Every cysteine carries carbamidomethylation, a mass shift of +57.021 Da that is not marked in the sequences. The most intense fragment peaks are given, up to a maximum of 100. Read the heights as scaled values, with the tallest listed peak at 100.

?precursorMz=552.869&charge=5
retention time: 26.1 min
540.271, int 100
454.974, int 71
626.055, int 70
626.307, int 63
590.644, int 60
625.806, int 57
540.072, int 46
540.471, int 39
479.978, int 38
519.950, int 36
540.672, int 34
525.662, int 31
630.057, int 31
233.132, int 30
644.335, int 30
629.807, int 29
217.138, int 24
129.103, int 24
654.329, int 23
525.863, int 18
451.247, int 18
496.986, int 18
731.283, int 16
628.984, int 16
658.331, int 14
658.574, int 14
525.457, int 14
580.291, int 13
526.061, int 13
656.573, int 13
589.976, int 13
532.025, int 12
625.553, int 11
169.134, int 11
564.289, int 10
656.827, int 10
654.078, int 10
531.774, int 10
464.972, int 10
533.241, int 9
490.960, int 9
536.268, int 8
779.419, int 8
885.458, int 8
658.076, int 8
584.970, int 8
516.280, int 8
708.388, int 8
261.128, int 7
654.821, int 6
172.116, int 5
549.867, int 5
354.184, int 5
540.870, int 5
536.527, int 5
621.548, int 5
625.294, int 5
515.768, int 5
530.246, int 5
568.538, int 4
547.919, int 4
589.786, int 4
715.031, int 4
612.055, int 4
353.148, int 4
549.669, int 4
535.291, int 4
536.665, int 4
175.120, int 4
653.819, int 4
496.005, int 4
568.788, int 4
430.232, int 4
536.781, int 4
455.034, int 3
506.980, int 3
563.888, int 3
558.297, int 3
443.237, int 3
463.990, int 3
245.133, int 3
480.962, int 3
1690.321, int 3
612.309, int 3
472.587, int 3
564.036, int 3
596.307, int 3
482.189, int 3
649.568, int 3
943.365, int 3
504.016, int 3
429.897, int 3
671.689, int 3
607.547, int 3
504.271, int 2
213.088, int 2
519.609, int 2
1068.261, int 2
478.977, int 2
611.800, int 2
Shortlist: {"M[Oxidation]LGGDEEKDPDAAKKEEERQEALR": 0.99}
PTMs: oxidation on M1 | Chemical formula: C112H186N34O45S | Explained intensity: 35% | Species: Homo sapiens | Neutral mass: 2759.309 Da | Residues the ladder does not order: M1-L2, G3-E7, E18-L23
Annotated peaks:
y1 175.120
a2 233.132
b2 261.128
y10 3+ 429.897
y10 3+ M+1 430.232
y7 2+ 451.247
y11 3+ 472.587
y8 2+ 515.768
y13 3+ 519.950
precursor-CH4SO 5+ 540.072
precursor-CH4SO 5+ M+1 540.271
precursor-CH4SO 5+ M+2 540.471
precursor-CH4SO 5+ M+3 540.672
y14 3+ 558.297
y9 2+ 580.291
y15 3+ 590.644
y16 3+ 628.984
y10 2+ 644.335
y17 3+ 671.689
y11 2+ 708.388
y13 2+ 779.419
y15 2+ 885.458

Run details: The sample analysed here came from Homo sapiens. The enzyme used for digestion was trypsin. Fragmentation method: HCD.